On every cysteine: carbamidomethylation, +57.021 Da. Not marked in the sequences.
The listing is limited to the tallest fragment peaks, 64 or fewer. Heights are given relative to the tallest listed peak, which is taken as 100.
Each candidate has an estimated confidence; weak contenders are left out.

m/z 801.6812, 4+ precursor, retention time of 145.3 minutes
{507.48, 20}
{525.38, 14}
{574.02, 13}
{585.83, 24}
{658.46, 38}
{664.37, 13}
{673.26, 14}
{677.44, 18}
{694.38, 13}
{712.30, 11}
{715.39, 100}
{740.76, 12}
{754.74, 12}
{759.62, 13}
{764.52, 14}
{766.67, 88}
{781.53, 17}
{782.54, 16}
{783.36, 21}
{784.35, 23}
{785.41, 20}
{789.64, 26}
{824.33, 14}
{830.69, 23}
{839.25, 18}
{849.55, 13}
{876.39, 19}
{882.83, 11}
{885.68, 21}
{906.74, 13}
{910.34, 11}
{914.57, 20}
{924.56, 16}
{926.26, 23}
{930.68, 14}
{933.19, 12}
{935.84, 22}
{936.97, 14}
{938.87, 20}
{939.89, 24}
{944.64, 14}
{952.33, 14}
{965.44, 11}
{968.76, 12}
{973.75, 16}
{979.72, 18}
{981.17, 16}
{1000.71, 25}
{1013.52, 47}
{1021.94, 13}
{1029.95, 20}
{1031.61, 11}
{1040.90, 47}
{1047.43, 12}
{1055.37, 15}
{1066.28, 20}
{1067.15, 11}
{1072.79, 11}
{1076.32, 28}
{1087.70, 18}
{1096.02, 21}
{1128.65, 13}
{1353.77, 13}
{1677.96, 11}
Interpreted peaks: y5 at 658.46, y6 +G at 715.39, y8 +GI at 885.68, y9 +D at 1000.71, y14^2 at 764.52, y17^2 +PII at 926.26, b9 at 914.57, b10 +V at 1013.52, b13 +PNE at 1353.77, b16^2 +PII at 839.25, b18-H2O^2 at 952.33
Leading candidate: ITQGTEGLNVPNEPIIPFIIGDGIGPDIWK (0.90)
Modifications: none
Theoretical neutral mass: 3202.6914 Da
Precursor mass error: +1.3 ppm
Explained intensity: 26%
Bonds covered: 8 of 29
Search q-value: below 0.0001
Protein's organism: Staphylococcus aureus
Precursor neutral mass: 3202.696 Da
Order taken from the database: I1-N9, P11-E13, P14-I16, P17-G21, G23-I24, P26-K30

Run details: organism=Staphylococcus aureus subsp. aureus str. Newman. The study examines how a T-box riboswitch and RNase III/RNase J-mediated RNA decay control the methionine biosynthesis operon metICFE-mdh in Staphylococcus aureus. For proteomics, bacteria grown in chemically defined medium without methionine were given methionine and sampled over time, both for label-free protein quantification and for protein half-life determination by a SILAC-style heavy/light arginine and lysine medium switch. Protein digestion was performed with trypsin. Fragmentation was done with CID. The fragment scans are low resolution (about ±0.5 m/z).